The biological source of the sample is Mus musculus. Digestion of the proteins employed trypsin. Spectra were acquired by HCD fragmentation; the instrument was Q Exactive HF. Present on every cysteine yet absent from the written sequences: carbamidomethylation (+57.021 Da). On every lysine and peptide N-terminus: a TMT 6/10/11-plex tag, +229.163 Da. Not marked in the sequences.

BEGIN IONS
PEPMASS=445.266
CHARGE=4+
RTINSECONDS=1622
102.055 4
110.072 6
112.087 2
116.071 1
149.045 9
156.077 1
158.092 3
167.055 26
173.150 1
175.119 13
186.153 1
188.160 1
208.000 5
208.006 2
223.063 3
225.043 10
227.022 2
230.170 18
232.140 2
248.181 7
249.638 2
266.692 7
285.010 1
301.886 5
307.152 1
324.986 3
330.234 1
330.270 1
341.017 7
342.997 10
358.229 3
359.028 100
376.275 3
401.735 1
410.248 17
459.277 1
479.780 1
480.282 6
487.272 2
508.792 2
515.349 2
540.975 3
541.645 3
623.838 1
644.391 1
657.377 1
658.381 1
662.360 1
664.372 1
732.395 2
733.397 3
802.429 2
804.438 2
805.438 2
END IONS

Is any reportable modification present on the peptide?
Nope.

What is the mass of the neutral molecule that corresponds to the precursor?
Subtract 1.00728 from the m/z and multiply the result by 4: 1777.035 Da.

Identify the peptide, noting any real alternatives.
QEKDGTEKR (0.99)

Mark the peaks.
102.06 is immonium E, 112.09 is immonium R-NH3, 158.09 is y1-NH3, 175.12 is y1, 230.17 is whole tag, 266.69 is y2++, 330.23 is a1, 358.23 is b1, 401.74 is y5-NH3++, 410.25 is y5++, 459.28 is a2, 480.28 is b4++, 487.27 is b2, 508.79 is b5++, 515.35 is y2-NH3, 623.84 is b7++, 644.39 is y3-NH3

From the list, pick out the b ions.
b1, b2, b4, b5 and b7.

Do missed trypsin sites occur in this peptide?
2, located after K3 and K8.

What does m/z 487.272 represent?
Peak m/z 487.272 -> b2: the first 2 residues (QE), charge 1+.

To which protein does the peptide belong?
High mobility group protein HMG-I/HMG-Y (Hmga1, P17095), residues 16 to 24 (shared; other genes: 1).